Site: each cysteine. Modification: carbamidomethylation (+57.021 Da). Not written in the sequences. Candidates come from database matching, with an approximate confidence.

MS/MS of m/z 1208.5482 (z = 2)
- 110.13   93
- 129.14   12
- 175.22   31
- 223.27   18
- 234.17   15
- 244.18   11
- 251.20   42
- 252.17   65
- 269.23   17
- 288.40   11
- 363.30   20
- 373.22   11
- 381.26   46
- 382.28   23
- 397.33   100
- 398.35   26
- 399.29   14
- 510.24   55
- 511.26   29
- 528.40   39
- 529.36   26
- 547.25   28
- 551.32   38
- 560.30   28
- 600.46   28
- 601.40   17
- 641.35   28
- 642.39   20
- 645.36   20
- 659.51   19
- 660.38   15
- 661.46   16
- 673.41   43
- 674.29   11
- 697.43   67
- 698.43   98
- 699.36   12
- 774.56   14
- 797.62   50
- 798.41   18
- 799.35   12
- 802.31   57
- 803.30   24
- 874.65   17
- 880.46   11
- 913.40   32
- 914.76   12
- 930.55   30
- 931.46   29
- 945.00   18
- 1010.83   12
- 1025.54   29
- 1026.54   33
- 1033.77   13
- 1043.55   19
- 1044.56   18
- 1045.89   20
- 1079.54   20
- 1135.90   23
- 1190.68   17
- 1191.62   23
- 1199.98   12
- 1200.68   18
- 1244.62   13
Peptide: HNEEYEKIEGCDDGVIMHLK
Confidence: confident, 99%
Chemical formula: C102H158N28O36S2 | Theoretical neutral mass: 2415.0835 Da | Explained intensity: 44% | Cleavages seen: 12 of 19 | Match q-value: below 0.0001 | Precursor neutral mass: 2415.082 Da | Stretches of unproven order: H1-N2, G10-D13, G14-V15, H18-K20
Fragment ions:
mz,ion
397.33,y3
252.17,b2
802.31,b6
510.24,b4
797.62,y7
381.26,b3
673.41,b5
528.40,y4
1026.54,b8-NH3
913.40,b7-NH3
930.55,b7
1025.54,b8-H2O
641.35,y5
398.35,y3 isotope
803.30,b6 isotope
363.30,b3-H2O
645.36,a5
1043.55,b8
945.00,b16++ or y16-H2O++
234.17,b2-H2O
1244.62,y11
129.14,y1-H2O
674.29,b5 isotope

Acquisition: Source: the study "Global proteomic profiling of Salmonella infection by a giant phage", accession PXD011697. Recorded for this sample: organism: Salmonella enterica serovar Typhimurium; material: cells; medium: M9CA medium with glucose. Protease for the digest: trypsin. The spectra were recorded on Orbitrap Fusion Lumos. Fragments were measured at unit resolution, so match them within 0.5 m/z.